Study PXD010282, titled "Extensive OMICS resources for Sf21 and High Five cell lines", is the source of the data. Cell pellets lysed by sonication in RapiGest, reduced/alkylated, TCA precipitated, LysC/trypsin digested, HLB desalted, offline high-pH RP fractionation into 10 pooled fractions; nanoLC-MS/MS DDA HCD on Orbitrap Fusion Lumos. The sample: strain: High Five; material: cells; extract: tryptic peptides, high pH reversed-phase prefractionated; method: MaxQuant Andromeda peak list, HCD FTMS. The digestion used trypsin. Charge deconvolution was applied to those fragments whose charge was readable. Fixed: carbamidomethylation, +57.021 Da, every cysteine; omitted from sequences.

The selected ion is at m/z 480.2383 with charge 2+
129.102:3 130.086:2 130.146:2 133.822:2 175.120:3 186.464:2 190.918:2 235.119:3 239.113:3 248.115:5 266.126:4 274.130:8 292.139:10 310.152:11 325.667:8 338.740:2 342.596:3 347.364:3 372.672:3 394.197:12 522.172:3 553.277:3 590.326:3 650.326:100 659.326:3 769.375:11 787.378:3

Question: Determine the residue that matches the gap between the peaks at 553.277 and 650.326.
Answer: The residue mass of proline (P) is 97.053, which matches the gap of 97.049.

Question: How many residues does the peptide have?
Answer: The peptide is 8 residues long.

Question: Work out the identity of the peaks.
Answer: 175.120 [y1+]; 235.119 [HP internal]; 239.113 [TH internal]; 292.139 [b3-H2O+]; 310.152 [b3+]; 325.667 [y5++]; 394.197 [y6++]; 553.277 [y4+]; 650.326 [y5+]; 769.375 [y6-H2O+]; 787.378 [y6+]

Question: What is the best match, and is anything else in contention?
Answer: ATHPSYQR - 0.98